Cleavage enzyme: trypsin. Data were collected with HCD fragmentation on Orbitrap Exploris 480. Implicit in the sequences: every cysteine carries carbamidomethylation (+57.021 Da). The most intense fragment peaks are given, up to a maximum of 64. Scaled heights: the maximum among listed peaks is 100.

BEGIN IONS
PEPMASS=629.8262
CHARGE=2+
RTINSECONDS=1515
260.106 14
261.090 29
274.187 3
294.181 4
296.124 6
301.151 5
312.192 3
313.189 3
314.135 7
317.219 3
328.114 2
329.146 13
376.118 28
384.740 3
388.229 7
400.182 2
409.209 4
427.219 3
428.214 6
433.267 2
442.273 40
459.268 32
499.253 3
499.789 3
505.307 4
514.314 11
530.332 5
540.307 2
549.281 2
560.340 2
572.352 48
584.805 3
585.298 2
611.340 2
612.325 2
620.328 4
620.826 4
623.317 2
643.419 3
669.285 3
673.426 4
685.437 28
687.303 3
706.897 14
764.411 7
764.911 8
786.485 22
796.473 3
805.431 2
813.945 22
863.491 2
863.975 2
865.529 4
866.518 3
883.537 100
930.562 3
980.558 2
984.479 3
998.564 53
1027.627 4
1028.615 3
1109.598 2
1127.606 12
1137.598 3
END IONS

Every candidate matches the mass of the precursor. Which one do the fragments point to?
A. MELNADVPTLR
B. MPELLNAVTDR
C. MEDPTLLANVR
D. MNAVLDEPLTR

Chosen: C (MEDPTLLANVR). A count of matched b and y ions gives 4 for A, 1 for B, 14 for C and 1 for D.

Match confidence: 0.99
Explained peaks: 261.090 = b2, 274.187 = y2, 294.181 = internal-PTL-H2O, 296.124 = internal-DPT-H2O, 312.192 = internal-PTL, 314.135 = internal-DPT, 376.118 = b3, 384.740 = y7-H2O++, 388.229 = y3, 427.219 = internal-DPTL, 433.267 = y8-H2O++, 442.273 = y8++, 459.268 = y4, 499.789 = y9++, 572.352 = y5, 620.826 = precursor-H2O++, 669.285 = b6-H2O, 685.437 = y6, 687.303 = b6, 786.485 = y7, 865.529 = y8-H2O, 866.518 = y8-NH3, 883.537 = y8, 980.558 = y9-H2O, 998.564 = y9, 1109.598 = y10-H2O, 1127.606 = y10